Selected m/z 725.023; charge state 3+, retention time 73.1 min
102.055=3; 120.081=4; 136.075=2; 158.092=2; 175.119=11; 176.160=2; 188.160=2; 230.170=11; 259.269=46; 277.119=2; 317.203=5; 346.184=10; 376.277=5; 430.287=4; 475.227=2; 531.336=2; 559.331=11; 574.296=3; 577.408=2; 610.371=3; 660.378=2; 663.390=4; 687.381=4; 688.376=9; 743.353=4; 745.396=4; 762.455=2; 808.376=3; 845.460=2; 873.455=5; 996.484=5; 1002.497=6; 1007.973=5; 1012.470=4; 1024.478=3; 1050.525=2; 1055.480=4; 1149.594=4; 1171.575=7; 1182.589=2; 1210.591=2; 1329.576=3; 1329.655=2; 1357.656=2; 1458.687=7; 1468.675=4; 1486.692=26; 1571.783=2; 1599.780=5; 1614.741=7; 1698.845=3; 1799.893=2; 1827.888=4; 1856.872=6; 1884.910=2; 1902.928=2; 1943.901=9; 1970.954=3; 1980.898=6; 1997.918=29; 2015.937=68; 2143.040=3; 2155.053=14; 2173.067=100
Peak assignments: 175.119 -> y1, 346.184 -> y3, 475.227 -> y4, 574.296 -> y5, 687.381 -> y6, 1050.525 -> y9, 1149.594 -> y10, 743.353 -> y13++, 1614.741 -> y14, 1856.872 -> y16, 317.203 -> b1, 430.287 -> b2, 559.331 -> b3, 688.376 -> b4, 745.396 -> b5, 873.455 -> b6, 1024.478 -> b7, 1210.591 -> b9, 1357.656 -> b10, 1486.692 -> b11, 1599.780 -> b12, 1698.845 -> b13, 1827.888 -> b14, 1884.910 -> b15, 158.092 -> y1-NH3, 1468.675 -> b11-H2O, 531.336 -> a3, 660.378 -> a4, 845.460 -> a6, 996.484 -> a7, 1182.589 -> a9, 1329.655 -> a10, 1571.783 -> a12, 1799.893 -> a14, 2173.067 -> parent, 102.055 -> Imm-E, 120.081 -> Imm-F, 230.170 -> whole tag
Match: (tmt)-SLEEGQEVSFEIVEGNR with a sodium ion in place of a proton (+21.982 Da) (unlocalised) 0.90
Protein: Cold shock protein CspD (cspD, P51777) | Position in protein: 40-56 | Protein's organism: Bacillus subtilis

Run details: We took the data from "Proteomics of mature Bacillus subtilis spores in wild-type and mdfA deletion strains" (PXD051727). The sample comes from Bacillus subtilis PY79. Sample conditions: strain: PY79; material: mature spores; extract: high pH reversed-phase peptide fraction; fraction: 1. Digest: trypsin. Instrument for these spectra: Orbitrap Fusion.